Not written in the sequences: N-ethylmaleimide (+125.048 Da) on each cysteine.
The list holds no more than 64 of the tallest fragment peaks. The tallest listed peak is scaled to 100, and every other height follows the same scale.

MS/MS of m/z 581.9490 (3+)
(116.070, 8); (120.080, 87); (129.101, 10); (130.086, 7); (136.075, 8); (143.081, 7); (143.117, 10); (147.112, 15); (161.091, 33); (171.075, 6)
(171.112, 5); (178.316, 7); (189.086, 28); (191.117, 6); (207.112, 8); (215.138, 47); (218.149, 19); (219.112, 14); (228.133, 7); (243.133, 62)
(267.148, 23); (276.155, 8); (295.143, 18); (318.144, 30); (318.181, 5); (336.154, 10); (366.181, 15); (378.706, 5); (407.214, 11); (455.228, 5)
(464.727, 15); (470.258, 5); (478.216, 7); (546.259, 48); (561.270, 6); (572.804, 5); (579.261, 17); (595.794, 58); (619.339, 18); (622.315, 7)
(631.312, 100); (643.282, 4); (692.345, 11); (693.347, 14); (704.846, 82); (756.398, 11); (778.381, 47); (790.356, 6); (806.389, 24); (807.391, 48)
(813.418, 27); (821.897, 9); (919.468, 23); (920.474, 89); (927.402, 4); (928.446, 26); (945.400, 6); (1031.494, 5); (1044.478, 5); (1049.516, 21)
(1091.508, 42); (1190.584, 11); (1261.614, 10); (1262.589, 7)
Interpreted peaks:
  120.080 F immonium
  129.101 y1-H2O
  130.086 y1-NH3
  136.075 Y immonium
  143.117 internal AV-CO
  147.112 y1
  161.091 a2
  171.075 b2-H2O
  171.112 internal AV
  189.086 b2
  191.117 internal FA-CO
  218.149 y2
  219.112 internal FA
  267.148 internal FF-CO
  295.143 internal FF
  318.144 b3-H2O
  318.181 internal FAV
  336.154 b3
  366.181 internal FFA
  378.706 y8++
  407.214 y9++
  464.727 y10++
  546.259 y11++
  595.794 y12++
  619.339 y7
  631.312 y13++
  704.846 y14++
  756.398 y8
  778.381 y15++
  790.356 b16-H2O++
  813.418 y9
  821.897 y16++
  928.446 y10
  1091.508 y11
  1190.584 y12
  1261.614 y13
Peptide: TSFFAVYDGHGGSTVAK (prob. 0.99)
PTMs: none | Precursor mass error: -0.7 ppm | Explained intensity: 65% | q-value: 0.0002 | Stretches of unproven order: G11-V15
Likely interfering peptide: LEINLTSDEK (2+), giving b2 243.133, y2 276.155, b4 470.258, y4 478.216, y5 579.261, y6 692.345, y7 806.389, y8 919.468

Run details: The study covers Yarrowia lipolytica and Rhodotorula toruloides. Sample details: strain: IFO0880; material: cells; method: label-free data-dependent acquisition, Orbitrap Fusion Lumos. Digestion protease: trypsin. How were the ions fragmented? By HCD.